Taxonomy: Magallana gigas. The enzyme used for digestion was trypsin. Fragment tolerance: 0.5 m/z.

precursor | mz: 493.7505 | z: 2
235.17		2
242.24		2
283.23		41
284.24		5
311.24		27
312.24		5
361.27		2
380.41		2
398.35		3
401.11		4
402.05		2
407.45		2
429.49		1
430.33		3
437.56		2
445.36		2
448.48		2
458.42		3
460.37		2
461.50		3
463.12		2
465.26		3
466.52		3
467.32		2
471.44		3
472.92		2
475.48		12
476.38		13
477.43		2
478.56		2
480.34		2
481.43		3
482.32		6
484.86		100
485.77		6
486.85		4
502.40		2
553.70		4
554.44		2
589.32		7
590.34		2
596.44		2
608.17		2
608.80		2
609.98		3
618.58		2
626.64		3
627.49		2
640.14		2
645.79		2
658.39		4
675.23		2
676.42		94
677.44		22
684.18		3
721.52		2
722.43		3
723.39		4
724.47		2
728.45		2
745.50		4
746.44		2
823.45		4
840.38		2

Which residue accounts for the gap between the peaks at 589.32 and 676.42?
The step is 87.10; serine (S) has residue mass 87.03 and matches it.

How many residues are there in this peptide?
The peptide is 8 residues long.

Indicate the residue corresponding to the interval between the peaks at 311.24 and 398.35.
The spacing comes out at 87.11. That corresponds to serine (S), residue mass 87.03.

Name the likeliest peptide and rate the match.
1) YFSSQNLK | secure

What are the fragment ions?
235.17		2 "unassigned"
242.24		2 "unassigned"
283.23		41 "a2"
284.24		5 "unassigned"
311.24		27 "b2"
312.24		5 "unassigned"
361.27		2 "unassigned"
380.41		2 "unassigned"
398.35		3 "b3"
401.11		4 "unassigned"
402.05		2 "unassigned"
407.45		2 "unassigned"
429.49		1 "unassigned"
430.33		3 "unassigned"
437.56		2 "unassigned"
445.36		2 "unassigned"
448.48		2 "unassigned"
458.42		3 "unassigned"
460.37		2 "unassigned"
461.50		3 "unassigned"
463.12		2 "unassigned"
465.26		3 "unassigned"
466.52		3 "unassigned"
467.32		2 "unassigned"
471.44		3 "unassigned"
472.92		2 "unassigned"
475.48		12 "unassigned"
476.38		13 "unassigned"
477.43		2 "unassigned"
478.56		2 "unassigned"
480.34		2 "unassigned"
481.43		3 "unassigned"
482.32		6 "unassigned"
484.86		100 "parent-H2O^2"
485.77		6 "unassigned"
486.85		4 "unassigned"
502.40		2 "unassigned"
553.70		4 "unassigned"
554.44		2 "unassigned"
589.32		7 "y5"
590.34		2 "y5+i"
596.44		2 "unassigned"
608.17		2 "unassigned"
608.80		2 "unassigned"
609.98		3 "unassigned"
618.58		2 "unassigned"
626.64		3 "unassigned"
627.49		2 "unassigned"
640.14		2 "unassigned"
645.79		2 "unassigned"
658.39		4 "y6-H2O"
675.23		2 "unassigned"
676.42		94 "y6"
677.44		22 "y6+i"
684.18		3 "unassigned"
721.52		2 "unassigned"
722.43		3 "unassigned"
723.39		4 "unassigned"
724.47		2 "unassigned"
728.45		2 "unassigned"
745.50		4 "unassigned"
746.44		2 "unassigned"
823.45		4 "unassigned"
840.38		2 "b7"

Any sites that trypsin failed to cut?
Count: 0.

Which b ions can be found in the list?
b2, b3 and b7.

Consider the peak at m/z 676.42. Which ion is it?
The ion y6 accounts for m/z 676.42: the last 6 residues (SSQNLK), charge 1+.